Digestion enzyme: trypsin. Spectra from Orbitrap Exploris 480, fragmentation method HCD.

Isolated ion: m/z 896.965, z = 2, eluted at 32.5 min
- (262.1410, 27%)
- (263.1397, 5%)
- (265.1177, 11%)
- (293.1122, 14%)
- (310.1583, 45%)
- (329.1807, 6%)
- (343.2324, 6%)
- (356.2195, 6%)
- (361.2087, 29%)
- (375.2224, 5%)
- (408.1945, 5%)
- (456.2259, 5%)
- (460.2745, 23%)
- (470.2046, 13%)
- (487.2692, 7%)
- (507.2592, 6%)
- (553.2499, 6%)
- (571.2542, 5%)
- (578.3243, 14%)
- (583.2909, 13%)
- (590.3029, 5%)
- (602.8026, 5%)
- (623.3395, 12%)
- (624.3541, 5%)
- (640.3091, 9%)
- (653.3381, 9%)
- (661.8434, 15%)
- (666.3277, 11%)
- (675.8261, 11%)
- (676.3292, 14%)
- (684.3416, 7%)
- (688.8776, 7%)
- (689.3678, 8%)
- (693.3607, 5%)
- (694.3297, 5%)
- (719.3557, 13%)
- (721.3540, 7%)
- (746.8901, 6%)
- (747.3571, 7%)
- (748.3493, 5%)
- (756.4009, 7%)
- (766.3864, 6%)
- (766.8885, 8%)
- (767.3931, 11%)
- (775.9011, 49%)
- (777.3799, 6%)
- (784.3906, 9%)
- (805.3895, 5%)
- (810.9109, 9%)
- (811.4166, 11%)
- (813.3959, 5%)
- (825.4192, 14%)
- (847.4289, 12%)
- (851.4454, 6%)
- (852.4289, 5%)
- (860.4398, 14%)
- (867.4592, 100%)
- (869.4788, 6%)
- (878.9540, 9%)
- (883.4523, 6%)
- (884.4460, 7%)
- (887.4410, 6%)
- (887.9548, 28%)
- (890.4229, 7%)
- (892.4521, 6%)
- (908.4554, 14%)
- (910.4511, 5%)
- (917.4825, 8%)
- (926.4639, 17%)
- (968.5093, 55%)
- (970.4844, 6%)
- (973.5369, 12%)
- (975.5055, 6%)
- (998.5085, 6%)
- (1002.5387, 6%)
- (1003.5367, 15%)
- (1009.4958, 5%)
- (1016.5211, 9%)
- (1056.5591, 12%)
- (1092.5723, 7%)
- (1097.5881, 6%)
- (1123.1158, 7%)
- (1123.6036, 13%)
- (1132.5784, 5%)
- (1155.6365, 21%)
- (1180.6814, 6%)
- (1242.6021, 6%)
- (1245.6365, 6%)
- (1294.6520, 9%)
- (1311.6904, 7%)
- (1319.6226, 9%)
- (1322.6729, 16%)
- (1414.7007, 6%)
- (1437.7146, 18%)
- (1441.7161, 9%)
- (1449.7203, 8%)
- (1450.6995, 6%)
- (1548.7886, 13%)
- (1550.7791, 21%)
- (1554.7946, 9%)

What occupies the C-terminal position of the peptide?
That is lysine (K).

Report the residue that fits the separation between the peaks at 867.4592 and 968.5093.
The two peaks differ by 101.0501; this matches threonine (T), residue mass 101.0477.

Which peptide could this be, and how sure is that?
LELDK[+226.0776]TPFYVVDK
Estimated confidence: probable, 90%

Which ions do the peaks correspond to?
867.46 -> y7; 968.51 -> y8; 775.90 -> y11^2+; 361.21 -> y3; 887.95 -> precursor-H2O^2+; 262.14 -> y2; 460.27 -> y4; 1550.78 -> y11; 1437.71 -> y10; 926.46 -> b6; 1322.67 -> y9; 661.84 -> y9^2+; 825.42 -> b5; 908.46 -> b6-H2O; 719.36 -> y10^2+; 583.29 -> int(LDK[+226.0776]); 470.20 -> int(DK[+226.0776]); 623.34 -> y5; 767.39 -> y11-NH3^2+; 653.34 -> y9-NH3^2+; 766.89 -> y11-H2O^2+; 684.34 -> int(LDK[+226.0776]T); 721.35 -> int(PFYVVD); 766.39 -> b11^2+; 356.22 -> b3; 1414.70 -> b10-H2O; 507.26 -> int(PFYV); 456.23 -> int(K[+226.0776]T); 408.19 -> int(PFY); 571.25 -> int(DK[+226.0776]T); 263.14 -> int(YV)